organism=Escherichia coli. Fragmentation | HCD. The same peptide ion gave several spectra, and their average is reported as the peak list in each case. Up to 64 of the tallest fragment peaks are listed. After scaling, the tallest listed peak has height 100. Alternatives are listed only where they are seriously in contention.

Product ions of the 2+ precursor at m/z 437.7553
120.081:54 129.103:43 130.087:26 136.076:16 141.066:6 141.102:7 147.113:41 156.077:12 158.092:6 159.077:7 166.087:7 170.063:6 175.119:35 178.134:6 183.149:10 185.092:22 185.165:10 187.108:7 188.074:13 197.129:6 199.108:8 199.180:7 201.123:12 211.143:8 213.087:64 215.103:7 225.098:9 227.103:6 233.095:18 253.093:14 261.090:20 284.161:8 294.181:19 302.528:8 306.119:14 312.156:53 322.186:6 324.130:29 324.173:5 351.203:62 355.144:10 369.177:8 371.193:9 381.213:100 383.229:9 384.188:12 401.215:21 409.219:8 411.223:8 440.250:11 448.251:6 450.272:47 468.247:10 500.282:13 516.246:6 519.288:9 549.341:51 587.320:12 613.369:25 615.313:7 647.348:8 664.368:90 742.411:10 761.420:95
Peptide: IPDVVGFK
Reliability: 99%
Chemical formula: C42H67N9O11; Matched intensity: 64%; Backbone bonds with an ion: 7 of 7; From protein: Aconitate hydratase A (acnA, P25516); Position in protein: 246-253; Protein's organism: Escherichia coli; Order taken from the database: none
Peak annotations: 120.081 (imm. F), 129.103 (y1-H2O), 130.087 (y1-NH3), 147.113 (y1), 183.149 (a2), 185.092 (internal PD-CO), 187.108 (internal DV-CO), 211.143 (b2), 213.087 (internal PD), 215.103 (internal DV), 294.181 (y2), 312.156 (internal PDV), 324.173 (y6-NH3^2+), 351.203 (y3), 371.193 (internal DVVG), 381.213 (y7^2+), 411.223 (internal PDVV), 450.272 (y4), 468.247 (internal PDVVG), 549.341 (y5), 615.313 (internal PDVVGF), 664.368 (y6), 761.420 (y7)